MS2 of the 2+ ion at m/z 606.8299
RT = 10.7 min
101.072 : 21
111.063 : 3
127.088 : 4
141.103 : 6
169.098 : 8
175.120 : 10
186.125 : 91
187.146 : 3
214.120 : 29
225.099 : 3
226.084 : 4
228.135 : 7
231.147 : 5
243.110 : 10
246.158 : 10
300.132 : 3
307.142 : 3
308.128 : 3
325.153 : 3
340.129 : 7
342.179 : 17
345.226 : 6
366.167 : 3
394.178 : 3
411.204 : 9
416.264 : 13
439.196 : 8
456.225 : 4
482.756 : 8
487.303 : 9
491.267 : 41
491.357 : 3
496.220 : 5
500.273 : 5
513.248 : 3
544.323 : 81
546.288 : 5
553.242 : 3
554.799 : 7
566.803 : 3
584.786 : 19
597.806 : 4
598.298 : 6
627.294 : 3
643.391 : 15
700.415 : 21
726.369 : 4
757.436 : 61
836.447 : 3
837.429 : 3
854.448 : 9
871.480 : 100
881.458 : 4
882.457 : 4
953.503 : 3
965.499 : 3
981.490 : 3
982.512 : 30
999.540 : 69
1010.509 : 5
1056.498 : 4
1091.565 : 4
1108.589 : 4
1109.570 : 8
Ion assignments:
871.480 → y(10)
186.125 → a(2)
544.323 → y(6)
999.540 → y(11)
757.436 → y(9)
982.512 → y(11)-NH3
214.120 → b(2)
700.415 → y(8)
101.072 → immonium Q
342.179 → b(3)
643.391 → y(7)
416.264 → y(4)
246.158 → y(2)
175.120 → y(1)
243.110 → QN internal
854.448 → y(10)-NH3
487.303 → y(5)
439.196 → b(4)-NH3
228.135 → VQ internal
345.226 → y(3)
500.273 → y(11)^2
496.220 → b(5)-NH3
456.225 → b(4)
513.248 → b(5)
300.132 → QNG internal
325.153 → b(3)-NH3
553.242 → b(6)-NH3
Candidate: NVQNGGVGAAVAR (0.99)
Monoisotopic mass: 1211.6371 Da | Precursor error: +6.7 ppm | Intensity explained: 75% | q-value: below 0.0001 | Observed mass: 1211.645 Da

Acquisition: Recorded for this sample: material: cells; genotype: wild type; treatment: electron donor: ethanol; dose: 20 mM; medium: sulfate basal medium with cobalt and vitamin B12; time: mid-exponential phase. Enzyme used for proteolysis: trypsin. The instrument in this experiment was Orbitrap Exploris 480; ions were fragmented by HCD.